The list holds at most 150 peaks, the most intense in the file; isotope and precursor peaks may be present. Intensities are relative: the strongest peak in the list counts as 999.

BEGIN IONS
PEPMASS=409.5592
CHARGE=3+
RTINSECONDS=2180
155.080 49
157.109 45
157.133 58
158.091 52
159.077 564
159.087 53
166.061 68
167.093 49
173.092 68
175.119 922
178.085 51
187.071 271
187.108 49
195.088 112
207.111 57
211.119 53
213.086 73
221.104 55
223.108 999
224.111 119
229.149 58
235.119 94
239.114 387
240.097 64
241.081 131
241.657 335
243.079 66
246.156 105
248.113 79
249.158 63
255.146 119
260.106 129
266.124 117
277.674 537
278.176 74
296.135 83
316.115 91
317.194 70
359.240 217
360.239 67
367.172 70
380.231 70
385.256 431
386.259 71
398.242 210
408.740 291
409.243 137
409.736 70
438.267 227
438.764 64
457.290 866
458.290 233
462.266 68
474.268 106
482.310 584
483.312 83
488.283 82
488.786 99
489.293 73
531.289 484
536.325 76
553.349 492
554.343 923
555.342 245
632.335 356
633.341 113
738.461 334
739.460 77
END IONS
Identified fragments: 175.119 (y1 +R), 385.256 (y3 +PL), 482.310 (y4 +P), 241.657 (y4^2+), 738.461 (y7 +GAK), 438.267 (y8^2+ +H), 488.786 (y9^2+ +T), 157.109 (y1-H2O), 158.091 (y1-NH3), 223.108 (a2), 266.124 (int(HGA)), 296.135 (int(THG)), 367.172 (int(THGA)), 224.111 (a2 iso1), 386.259 (y3 iso1), 438.764 (y8^2+ iso1), 483.312 (y4 iso1), 739.460 (y7 iso1)
First choice: SYTHGAKPPLR (95%)
Formula: C55H87N17O15 | Theoretical neutral mass: 1225.6568 Da | Precursor error: -0.8 ppm | Matched intensity: 35% | Bond coverage: 6 of 10 | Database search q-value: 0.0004 | Residues the ladder does not order: S1-Y2, G5-K7, P9-L10

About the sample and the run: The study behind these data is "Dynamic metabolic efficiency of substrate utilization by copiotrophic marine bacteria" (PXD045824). The study's record names Alteromonas macleodii and Ruegeria pomeroyi DSS-3. Recorded for this sample: strain: DSS-3; material: cells; medium: acetate. Protease: trypsin. The mass spectrometer was Orbitrap Fusion.